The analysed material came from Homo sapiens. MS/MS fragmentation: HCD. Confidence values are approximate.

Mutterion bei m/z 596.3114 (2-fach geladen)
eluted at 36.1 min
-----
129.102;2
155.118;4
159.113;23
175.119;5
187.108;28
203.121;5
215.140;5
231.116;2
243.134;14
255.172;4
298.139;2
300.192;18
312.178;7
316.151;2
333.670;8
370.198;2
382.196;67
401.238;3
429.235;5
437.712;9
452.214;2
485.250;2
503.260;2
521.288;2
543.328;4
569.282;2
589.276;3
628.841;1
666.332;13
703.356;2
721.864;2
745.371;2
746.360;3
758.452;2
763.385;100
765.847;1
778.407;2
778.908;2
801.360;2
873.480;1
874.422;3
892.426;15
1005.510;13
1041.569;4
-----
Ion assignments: y1 175.119, y2 312.178, y4 569.282, y5 666.332, y5^2+ 333.670, y6 763.385, y6^2+ 382.196, y7 892.426, y8 1005.510, y8^2+ 503.260, b2 187.108, b3 300.192, b4 429.235, y6-18 745.371, y6-17 746.360, y7-18 874.422, y7-18^2+ 437.712, a2 159.113, a4 401.238, internal LE-28 215.140, internal LE 243.134, internal EPPQ 452.214, internal PPQEH 589.276
Suggested sequence: SVLEPPQEHR
Certainty: near certain, 99%
Molecular formula: C51H82N16O17
Calculated mass: 1190.6044 Da
Matched intensity: 88%
Protein match: Kinesin-like protein KIF2B (KIF2B, Q8N4N8)
Location: 204-213
Protein's organism: Homo sapiens